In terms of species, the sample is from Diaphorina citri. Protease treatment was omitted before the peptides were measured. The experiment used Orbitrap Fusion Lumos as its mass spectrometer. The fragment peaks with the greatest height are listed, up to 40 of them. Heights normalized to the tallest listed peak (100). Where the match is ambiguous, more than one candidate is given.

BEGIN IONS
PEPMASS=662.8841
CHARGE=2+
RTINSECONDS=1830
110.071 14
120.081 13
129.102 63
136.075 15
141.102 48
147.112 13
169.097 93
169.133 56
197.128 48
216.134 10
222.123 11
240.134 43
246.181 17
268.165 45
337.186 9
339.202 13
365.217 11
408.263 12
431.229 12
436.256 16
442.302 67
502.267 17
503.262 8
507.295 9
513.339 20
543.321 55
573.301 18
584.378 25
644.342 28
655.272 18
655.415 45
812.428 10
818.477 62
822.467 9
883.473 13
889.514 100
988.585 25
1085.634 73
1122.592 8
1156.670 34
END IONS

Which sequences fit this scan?
APAPVAYAAAPVVK (99%)

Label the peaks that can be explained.
y1-H2O (129.10), imm(Y) (136.08), a2 (141.10), y1 (147.11), b2 (169.10), internal-PV-CO (169.13), internal-PV (197.13), b3-H2O (222.12), b3 (240.13), y2 (246.18), internal-APV (268.17), b4 (337.19), internal-APVA (339.20), internal-PAPV (365.22), a5 (408.26), internal-PVAY (431.23), b5 (436.26), y4 (442.30), internal-PVAYA (502.27), b6 (507.30), y5 (513.34), y11^2 (543.32), internal-PVAYAA (573.30), y6 (584.38), y7 (655.42), b9 (812.43), y8 (818.48), b10 (883.47), y9 (889.51), y10 (988.59), y11 (1085.63), y12 (1156.67)

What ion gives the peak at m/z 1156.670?
m/z 1156.670 represents y12, namely the last 12 residues (APVAYAAAPVVK), charge 1+.

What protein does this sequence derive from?
Cuticle protein 7-like (LOC103519424, A0A1S3DIR9), residues 24 to 37.

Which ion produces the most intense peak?
Peak m/z 889.514 -> y9: the last 9 residues (AYAAAPVVK), charge 1+.

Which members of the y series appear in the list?
y1, y2, y4, y5, y6, y7, y8, y9, y10, y11 and y12.